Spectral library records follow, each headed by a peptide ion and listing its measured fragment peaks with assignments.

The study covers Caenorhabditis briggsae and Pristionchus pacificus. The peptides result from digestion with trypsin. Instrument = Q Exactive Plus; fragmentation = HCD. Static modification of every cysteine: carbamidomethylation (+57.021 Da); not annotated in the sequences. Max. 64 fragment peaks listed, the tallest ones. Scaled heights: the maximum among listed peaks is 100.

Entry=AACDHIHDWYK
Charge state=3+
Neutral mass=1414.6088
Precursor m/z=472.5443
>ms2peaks
101.0714 (13)
104.0532 (9)
110.0718 (20) "H immonium"
115.0870 (100) "a2"
119.0819 (42)
120.0806 (16)
129.1026 (48) "y1-H2O"
130.0653 (8)
130.0865 (32) "y1-NH3"
133.0432 (19) "C(cam) immonium"
136.0758 (45) "Y immonium"
141.1022 (8)
143.0816 (52) "b2"
147.1129 (63) "y1"
157.1335 (26)
159.0920 (14) "W immonium"
169.0973 (11)
175.1194 (20)
178.0528 (11)
185.1285 (12)
186.0873 (9)
189.0873 (11)
195.0765 (23)
202.1188 (9)
212.1026 (14)
217.0820 (11)
218.1501 (14)
230.1136 (59)
253.0940 (8) "int DH"
253.1299 (9)
310.1760 (24) "y2"
330.1685 (24)
344.7040 (14)
370.7232 (19)
376.7047 (18)
379.7305 (33)
404.2507 (13)
412.7159 (9)
413.1248 (15) "int CDH"
425.1826 (11) "y9³⁺"
433.2068 (23)
448.8634 (21) "y10³⁺"
496.2557 (28) "y3"
499.7466 (25) "y7²⁺"
526.2062 (9) "int CDHI"
557.2607 (17) "y8²⁺"
567.3143 (15)
590.3575 (8)
611.2794 (16) "y4"
628.2663 (12) "y9-H2O²⁺"
637.2744 (97) "y9²⁺"
658.3556 (15)
659.3318 (34)
672.7936 (59) "y10²⁺"
688.3769 (8)
714.3825 (79)
730.4143 (17)
748.3421 (23) "y5"
758.4431 (10)
759.4291 (10)
778.2952 (16)
825.4113 (11)
849.3245 (9)
964.3707 (9)
Confidence: 99%

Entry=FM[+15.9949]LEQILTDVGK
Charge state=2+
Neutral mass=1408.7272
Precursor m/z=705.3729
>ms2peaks
102.0556 (5) "E immonium"
110.0717 (7)
120.0811 (72) "F immonium"
129.1025 (21) "y1-H2O"
130.0654 (7)
130.0863 (5) "y1-NH3"
131.1179 (7)
136.0758 (29)
143.1181 (6)
147.1127 (11) "y1"
157.1338 (6)
159.0917 (21)
159.1126 (25)
171.1128 (6)
173.1286 (7)
175.1190 (9)
183.1129 (5)
186.1228 (8) "y2-H2O"
187.1078 (16) "y2-NH3"
201.1234 (15)
203.1183 (19)
204.1346 (33) "y2"
214.0863 (100)
215.1386 (7) "int LT"
231.1128 (19) "b2-CH4SO"
233.1306 (5) "int M[+15.9949]L-CO"
243.1340 (10) "int LE"
244.1663 (8)
246.1271 (5)
261.1262 (7) "int M[+15.9949]L"
274.1207 (24)
278.0848 (8)
295.1113 (91) "b2"
300.1571 (6)
303.2027 (16) "y3"
327.1666 (6)
346.1765 (6)
408.1953 (22) "b3"
418.2285 (13) "y4"
487.2968 (6)
519.2811 (23) "y5"
537.2410 (10) "b4"
568.8283 (6)
632.3611 (32) "y6"
673.3744 (15) "precursor-CH4SO²⁺"
707.0565 (22)
707.3928 (18)
745.4456 (19) "y7"
761.3906 (7)
772.9225 (7)
778.3916 (7)
829.4757 (7)
829.9642 (7)
845.4330 (6)
856.4845 (9) "y8-NH3"
873.5038 (22) "y8"
965.0435 (9)
973.5880 (31)
975.5741 (5)
988.5558 (16)
989.5453 (7)
1002.5483 (31) "y9"
1115.6323 (60) "y10"
1136.6448 (17)
Confidence: 99%

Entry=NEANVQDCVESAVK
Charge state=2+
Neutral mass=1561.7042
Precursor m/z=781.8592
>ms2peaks
115.0469 (3)
115.0551 (3)
129.1023 (6) "y1-H2O"
130.0863 (6) "y1-NH3"
136.0755 (5)
147.1129 (22) "y1"
181.0610 (3)
185.0558 (4)
186.0875 (14) "int AN"
186.1239 (4) "int NV-CO"
199.0720 (11)
214.1186 (4) "int NV"
216.0980 (37) "a2"
226.0826 (19) "b2-H2O"
227.0664 (4) "b2-NH3"
244.0931 (100) "b2"
246.1817 (10) "y2"
285.1565 (10) "int ANV"
287.1363 (4) "a3"
297.1203 (9) "b3-H2O"
298.1035 (9) "b3-NH3"
315.1300 (49) "b3"
317.2182 (6) "y3"
325.1151 (7)
343.1253 (4)
384.1519 (4)
396.1888 (4)
401.1773 (4) "a4"
404.2527 (21) "y4"
411.1629 (3) "b4-H2O"
412.1470 (14) "b4-NH3"
429.1741 (36) "b4"
430.1684 (5)
466.1992 (4)
483.2188 (9)
494.1896 (4)
500.2474 (8) "a5"
511.2160 (14) "b5-NH3"
518.2424 (4) "y9²⁺"
528.2421 (31) "b5"
533.2953 (15) "y5"
567.7752 (6) "y10²⁺"
632.3578 (6) "y6"
639.2748 (3) "b6-NH3"
660.3182 (6) "y12²⁺"
763.3770 (3)
764.3549 (4)
772.8544 (4) "precursor-H2O²⁺"
792.3914 (15) "y7"
889.3802 (5)
907.4204 (52) "y8"
1017.4746 (7) "y9-H2O"
1018.4537 (20) "y9-NH3"
1035.4794 (92) "y9"
1045.4631 (6)
1063.5708 (4)
1134.5487 (33) "y10"
1179.6036 (3)
1231.5742 (3) "y11-NH3"
1248.5918 (47) "y11"
1302.6007 (6) "y12-NH3"
1319.6284 (37) "y12"
1459.6512 (6)
1460.6359 (4)
Confidence: 99%

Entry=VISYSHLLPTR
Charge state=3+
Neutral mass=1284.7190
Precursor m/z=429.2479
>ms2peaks
91.0581 (4)
96.4671 (5)
98.9847 (4)
102.0555 (4)
110.0717 (18) "H immonium"
120.0809 (8)
129.1023 (11)
130.0654 (3)
130.0864 (5)
133.9857 (19)
134.9934 (10)
135.0475 (3)
136.0758 (21) "Y immonium"
136.9893 (4)
140.1071 (5)
147.1127 (10)
149.0445 (3)
167.0551 (11)
171.1494 (10)
173.1289 (4) "int IS-CO"
175.1194 (16) "y1"
183.1495 (4)
185.1295 (3)
185.1650 (100) "a2"
197.1031 (4) "int SH-CO"
199.1446 (4)
201.1237 (5) "int IS"
203.1279 (5)
207.1125 (10)
208.9535 (3)
213.1600 (22) "b2"
216.1233 (19)
223.1081 (20) "int SY-CO"
225.0986 (8) "int SH"
244.1655 (5)
251.1028 (6) "int SY"
294.8851 (3)
307.9536 (6)
341.0183 (5)
359.0285 (81)
368.7267 (27) "y6²⁺"
373.2194 (33) "y3"
403.2394 (3) "y7-H2O²⁺"
412.2431 (28) "y7²⁺"
416.2512 (8)
447.2000 (5)
475.1945 (7) "int SYSH"
476.6023 (3)
480.7660 (6)
486.3033 (31) "y4"
493.7753 (9) "y8²⁺"
528.2858 (10) "y9-H2O²⁺"
536.2808 (5)
537.2908 (100) "y9²⁺"
545.2869 (16)
560.2805 (3)
584.8277 (3) "y10-H2O²⁺"
588.2781 (13)
593.8334 (23) "y10²⁺"
599.3875 (29) "y5"
658.4111 (5)
701.3598 (7)
736.4497 (12) "y6"
823.4812 (15) "y7"
Confidence: 99%

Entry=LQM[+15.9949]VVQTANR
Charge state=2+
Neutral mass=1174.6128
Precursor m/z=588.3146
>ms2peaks
84.0452 (5) "Q-NH3 immonium"
84.0815 (9)
86.0972 (100) "L/I immonium"
86.1024 (5)
96.4691 (9)
101.0715 (4) "Q immonium"
102.0556 (4)
103.8325 (4)
110.0721 (5)
120.0811 (5)
129.1027 (13)
131.1181 (39)
136.0764 (4)
147.1131 (10)
171.0763 (5)
175.1195 (18) "y1"
188.1035 (4)
189.0874 (5)
214.1554 (5) "a2"
216.0980 (6)
217.0815 (16)
219.1161 (11) "int M[+15.9949]V-CO"
225.1230 (16) "b2-NH3"
242.1500 (65) "b2"
247.1103 (9) "int M[+15.9949]V"
289.1615 (7) "y2"
297.1928 (8)
302.1597 (17)
325.1882 (5) "b3-CH4SO"
330.1654 (9)
346.1778 (5) "int M[+15.9949]VV"
358.1429 (6)
360.1977 (12) "y3"
389.1851 (28) "b3"
423.2300 (11)
435.7437 (4) "y8-CH4SO²⁺"
460.2581 (4) "a4"
461.2497 (20) "y4"
467.7420 (8) "y8²⁺"
479.7699 (13)
488.2509 (14) "b4"
496.2755 (5)
496.6140 (5)
499.2667 (5)
522.7664 (24) "y9-H2O²⁺"
531.7792 (11)
532.2717 (5)
539.2946 (5)
556.3174 (13) "precursor-CH4SO²⁺"
570.7939 (23)
572.2794 (6) "y5-NH3"
578.8052 (7)
579.7899 (7)
687.3323 (4)
688.3740 (60) "y6"
717.3887 (5)
774.4160 (18)
775.4065 (5)
787.4438 (40) "y7"
845.4460 (16)
870.4803 (33) "y8-CH4SO"
932.5177 (5)
934.4790 (69) "y8"
958.5259 (4)
Confidence: 99%

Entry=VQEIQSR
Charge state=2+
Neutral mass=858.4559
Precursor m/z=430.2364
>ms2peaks
68.0957 (16)
70.0660 (49)
72.0816 (73) "V immonium"
74.0608 (10)
84.0450 (11) "E-H2O immonium"
84.0815 (100)
86.0609 (5)
86.0971 (53) "L/I immonium"
91.0581 (12)
96.4675 (5)
98.9850 (7)
101.0717 (5) "Q immonium"
101.1080 (9)
102.0557 (8) "E immonium"
110.0717 (13)
117.1026 (15)
120.0813 (5)
129.1026 (83)
130.0865 (15)
136.0763 (8)
147.1130 (39)
157.0972 (6)
167.0558 (5)
173.1289 (4)
175.1191 (10) "y1"
183.1133 (4)
185.0921 (4)
185.1293 (6)
197.1660 (6)
200.1399 (4) "a2"
208.9540 (4)
211.1078 (9) "b2-NH3"
225.1600 (4)
226.1558 (6)
228.1342 (19) "b2"
242.1873 (9)
244.1668 (8)
260.1971 (52)
359.0284 (12)
360.0291 (26)
361.0274 (11)
371.6960 (12) "y6-H2O²⁺"
390.2110 (6) "y3"
398.7554 (27)
419.2002 (4)
421.7371 (28)
424.8730 (10)
425.2093 (8)
442.7357 (6)
470.3147 (4)
472.2061 (6)
503.2959 (11) "y4"
553.3506 (4)
583.2734 (16)
600.2998 (28)
617.3458 (7)
618.3102 (13)
632.3364 (35) "y5"
675.3671 (5)
713.3878 (4)
731.3937 (24)
743.3600 (9) "y6-NH3"
760.4004 (7) "y6"
762.4029 (8)
Confidence: 98%